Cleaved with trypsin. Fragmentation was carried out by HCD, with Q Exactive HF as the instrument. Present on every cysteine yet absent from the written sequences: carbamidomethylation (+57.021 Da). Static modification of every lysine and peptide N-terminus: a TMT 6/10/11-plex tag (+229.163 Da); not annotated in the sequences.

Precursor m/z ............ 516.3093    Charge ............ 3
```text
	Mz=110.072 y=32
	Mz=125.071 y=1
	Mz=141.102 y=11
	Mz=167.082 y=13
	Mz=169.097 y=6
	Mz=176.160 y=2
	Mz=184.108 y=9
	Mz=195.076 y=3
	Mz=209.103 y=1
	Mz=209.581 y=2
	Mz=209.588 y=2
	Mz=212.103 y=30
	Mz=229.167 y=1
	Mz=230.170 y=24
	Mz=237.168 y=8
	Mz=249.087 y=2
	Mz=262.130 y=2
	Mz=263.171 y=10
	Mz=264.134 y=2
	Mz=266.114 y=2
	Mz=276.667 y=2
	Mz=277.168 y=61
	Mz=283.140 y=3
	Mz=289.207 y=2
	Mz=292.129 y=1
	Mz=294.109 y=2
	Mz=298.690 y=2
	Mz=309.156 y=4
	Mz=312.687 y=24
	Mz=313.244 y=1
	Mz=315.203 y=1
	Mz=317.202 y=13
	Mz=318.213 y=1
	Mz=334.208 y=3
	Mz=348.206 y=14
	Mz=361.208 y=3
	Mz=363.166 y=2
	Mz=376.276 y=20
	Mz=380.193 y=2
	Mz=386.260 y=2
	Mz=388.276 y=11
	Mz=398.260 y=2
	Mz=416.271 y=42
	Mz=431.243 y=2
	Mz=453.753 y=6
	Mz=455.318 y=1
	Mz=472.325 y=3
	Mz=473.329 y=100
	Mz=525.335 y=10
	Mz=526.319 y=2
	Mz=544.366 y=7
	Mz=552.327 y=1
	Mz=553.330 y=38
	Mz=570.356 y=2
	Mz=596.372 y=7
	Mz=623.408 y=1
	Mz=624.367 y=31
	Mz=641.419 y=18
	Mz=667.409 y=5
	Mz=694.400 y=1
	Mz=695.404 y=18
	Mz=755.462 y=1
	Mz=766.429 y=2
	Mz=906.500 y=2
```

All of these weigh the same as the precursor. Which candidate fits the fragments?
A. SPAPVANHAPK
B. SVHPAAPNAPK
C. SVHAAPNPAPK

The answer is C. b and y ions matched to peaks: 5 for A, 10 for B and 16 for C.

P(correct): 99%
Fragment ions: 110.072 immonium H, 141.102 AP-CO internal, 169.097 AP internal, 184.108 PN-CO internal, 209.103 HA internal, 212.103 PN internal, 230.170 whole tag, 237.168 y2++, 277.168 b3++, 283.140 APN internal, 289.207 a1+, 309.156 PNP internal, 312.687 b4++, 317.202 b1+, 348.206 b5++, 376.276 y1+, 380.193 APNP internal, 388.276 a2+, 398.260 b2-H2O+, 416.271 b2+, 453.753 b7++, 455.318 y2-H2O+, 473.329 y2+, 525.335 a3+, 544.366 y3+, 553.330 b3+, 596.372 a4+, 623.408 y4-H2O+, 624.367 b4+, 641.419 y4+, 667.409 a5+, 695.404 b5+, 755.462 y5+, 906.500 b7+